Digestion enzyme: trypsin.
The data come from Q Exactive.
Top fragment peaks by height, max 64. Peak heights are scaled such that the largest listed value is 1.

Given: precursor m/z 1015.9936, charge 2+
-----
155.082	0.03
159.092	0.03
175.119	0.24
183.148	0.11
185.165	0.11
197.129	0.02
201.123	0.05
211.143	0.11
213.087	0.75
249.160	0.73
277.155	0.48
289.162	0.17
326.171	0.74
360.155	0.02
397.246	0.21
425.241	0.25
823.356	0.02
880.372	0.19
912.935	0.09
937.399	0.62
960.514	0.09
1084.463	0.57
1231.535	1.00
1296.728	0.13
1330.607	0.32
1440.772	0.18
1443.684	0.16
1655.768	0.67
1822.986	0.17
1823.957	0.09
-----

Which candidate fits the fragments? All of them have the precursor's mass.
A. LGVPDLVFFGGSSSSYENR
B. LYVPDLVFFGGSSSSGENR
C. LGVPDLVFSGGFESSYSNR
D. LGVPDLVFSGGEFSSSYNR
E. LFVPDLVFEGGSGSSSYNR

B
Matched b and y ions per candidate: 2 for A, 11 for B, 3 for C, 2 for D and 2 for E.

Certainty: 99%
Annotation: 175.119 (y(1)); 289.162 (y(2)); 823.356 (y(8)); 880.372 (y(9)); 937.399 (y(10)); 1084.463 (y(11)); 1231.535 (y(12)); 1330.607 (y(13)); 1443.684 (y(14)); 1655.768 (y(16)); 277.155 (b(2)); 249.160 (a(2)); 197.129 (VP internal); 213.087 (PD internal); 326.171 (PDL internal); 425.241 (VPDL internal)